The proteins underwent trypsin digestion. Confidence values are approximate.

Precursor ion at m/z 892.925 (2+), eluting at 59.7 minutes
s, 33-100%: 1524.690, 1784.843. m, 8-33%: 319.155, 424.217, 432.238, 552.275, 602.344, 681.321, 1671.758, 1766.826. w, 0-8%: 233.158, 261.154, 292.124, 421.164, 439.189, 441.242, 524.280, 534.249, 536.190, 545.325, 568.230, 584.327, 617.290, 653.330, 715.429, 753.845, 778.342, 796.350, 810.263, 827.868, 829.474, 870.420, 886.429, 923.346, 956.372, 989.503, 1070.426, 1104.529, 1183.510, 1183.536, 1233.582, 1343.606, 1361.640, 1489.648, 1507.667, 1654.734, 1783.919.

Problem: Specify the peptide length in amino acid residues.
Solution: The peptide is 15 residues long.

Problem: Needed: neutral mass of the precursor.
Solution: Take the m/z, subtract 1.00728, multiply what remains by 2, and you get 1783.835 Da.

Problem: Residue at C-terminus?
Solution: Lysine, i.e. K.

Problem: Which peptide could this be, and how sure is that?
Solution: {"IFYQEDC[Carbamidomethyl]NLGLLDGK": "99%"}

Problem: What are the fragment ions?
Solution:
y3+: 319.155
y4+: 432.238
y5+: 545.325
y6+: 602.344
y7+: 715.429
y8+: 829.474
y9+: 989.503
y10+: 1104.529
y11+: 1233.582
y11++: 617.290
y12+: 1361.640
y13+: 1524.690
y14+: 1671.758
b2+: 261.154
b3+: 424.217
b4+: 552.275
b5+: 681.321
b6+: 796.350
b7+: 956.372
b8+: 1070.426
b9+: 1183.510
y6-H2O+: 584.327
y12-H2O+: 1343.606
y13-NH3+: 1507.667
y13-H2O++: 753.845
y14-NH3+: 1654.734
y14-NH3++: 827.868
b6-H2O+: 778.342
a4+: 524.280
a5+: 653.330
precursor+: 1784.843

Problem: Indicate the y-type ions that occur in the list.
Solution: y3, y4, y5, y6, y7, y8, y9, y10, y11, y12, y13 and y14.

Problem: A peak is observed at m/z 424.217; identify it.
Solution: The annotation at m/z 424.217 is b3+, which stands for the first 3 residues (IFY), charge 1+.